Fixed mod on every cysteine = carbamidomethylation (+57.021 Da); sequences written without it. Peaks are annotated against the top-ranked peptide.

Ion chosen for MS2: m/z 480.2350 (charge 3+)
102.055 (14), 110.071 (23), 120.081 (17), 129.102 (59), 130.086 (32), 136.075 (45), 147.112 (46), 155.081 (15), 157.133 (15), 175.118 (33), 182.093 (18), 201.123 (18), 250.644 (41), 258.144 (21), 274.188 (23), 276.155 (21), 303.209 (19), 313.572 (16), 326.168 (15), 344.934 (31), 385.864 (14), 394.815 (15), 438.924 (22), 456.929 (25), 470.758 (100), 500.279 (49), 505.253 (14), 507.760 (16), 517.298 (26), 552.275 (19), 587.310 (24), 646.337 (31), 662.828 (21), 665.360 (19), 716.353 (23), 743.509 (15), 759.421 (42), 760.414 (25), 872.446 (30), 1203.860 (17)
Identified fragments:
y1 175.118
y2 274.188
y4 500.279
y4++ 250.644
y5 587.310
y6 716.353
y8 872.446
y9++ 505.253
y12++ 662.828
internal PEV 326.168
immonium E 102.055
immonium H 110.071
Best candidate: NSIDHGVESPEVR [0.99]
Modifications: none; Monoisotopic mass: 1437.6848 Da; Mass error: -1.1 ppm; Protein: Chemotaxis protein CheA (BATR1942_06015, A0ABM5LWA0); Protein's organism: Bacillus atrophaeus; Measured neutral mass: 1437.683 Da; Order not fixed by the main ion series: S2-D4, G6-V7, P10-E11

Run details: Taxon: Bacillus atrophaeus ATCC 9372. Sample conditions: strain: ATCC 9372; material: spores; extract: SDS-PAGE single band, trypsin digest. Protein cleavage by trypsin. The data come from Q Exactive HF.